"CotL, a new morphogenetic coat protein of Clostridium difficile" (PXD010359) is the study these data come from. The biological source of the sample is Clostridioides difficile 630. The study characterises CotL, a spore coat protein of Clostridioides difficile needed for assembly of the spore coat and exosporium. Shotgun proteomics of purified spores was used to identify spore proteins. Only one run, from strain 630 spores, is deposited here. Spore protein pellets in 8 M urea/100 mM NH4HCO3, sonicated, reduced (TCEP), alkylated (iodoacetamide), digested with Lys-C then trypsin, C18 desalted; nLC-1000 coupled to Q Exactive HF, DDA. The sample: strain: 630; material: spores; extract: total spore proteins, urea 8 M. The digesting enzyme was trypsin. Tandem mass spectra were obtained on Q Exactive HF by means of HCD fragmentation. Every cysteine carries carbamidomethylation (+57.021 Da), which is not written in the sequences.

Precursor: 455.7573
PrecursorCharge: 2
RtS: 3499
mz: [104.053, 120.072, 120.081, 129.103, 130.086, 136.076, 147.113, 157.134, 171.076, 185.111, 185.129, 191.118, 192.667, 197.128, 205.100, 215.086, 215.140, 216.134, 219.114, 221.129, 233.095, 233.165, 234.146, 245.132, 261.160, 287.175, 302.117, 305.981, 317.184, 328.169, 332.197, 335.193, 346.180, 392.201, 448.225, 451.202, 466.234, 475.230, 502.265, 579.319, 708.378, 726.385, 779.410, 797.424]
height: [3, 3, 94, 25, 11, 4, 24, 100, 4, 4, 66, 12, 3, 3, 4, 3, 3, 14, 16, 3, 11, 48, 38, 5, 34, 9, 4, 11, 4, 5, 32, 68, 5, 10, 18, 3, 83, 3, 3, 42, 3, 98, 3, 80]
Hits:
1. IAFIMTSK (near certain)
Modifications: none
Chemical formula: C42H71N9O11S
Theoretical neutral mass: 909.4994 Da
Error: +0.7 ppm
Intensity explained: 94%
Bonds covered: 7 of 7
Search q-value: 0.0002
Protein match: Transcriptional regulator, LacI family (ccpA, Q18AR8)
Residues: 182-189
Residues whose order the peaks leave open: none
Annotation: 157.13 [a2], 726.39 [y6], 120.08 [imm(F)], 466.23 [y4], 797.42 [y7], 335.19 [y3], 185.13 [b2], 233.17 [FI-CO internal], 579.32 [y5], 234.15 [y2], 261.16 [FI internal], 332.20 [b3], 129.10 [y1-H2O], 147.11 [y1], 448.23 [y4-H2O], 219.11 [AF internal], 216.13 [y2-H2O], 191.12 [AF-CO internal], 130.09 [y1-NH3], 233.10 [MT internal], 392.20 [FIM internal], 245.13 [IM internal], 346.18 [IMT internal], 328.17 [IMT-H2O internal], 205.10 [MT-CO internal], 317.18 [y3-H2O], 104.05 [imm(M)], 779.41 [y7-H2O], 215.09 [MT-H2O internal], 708.38 [y6-H2O]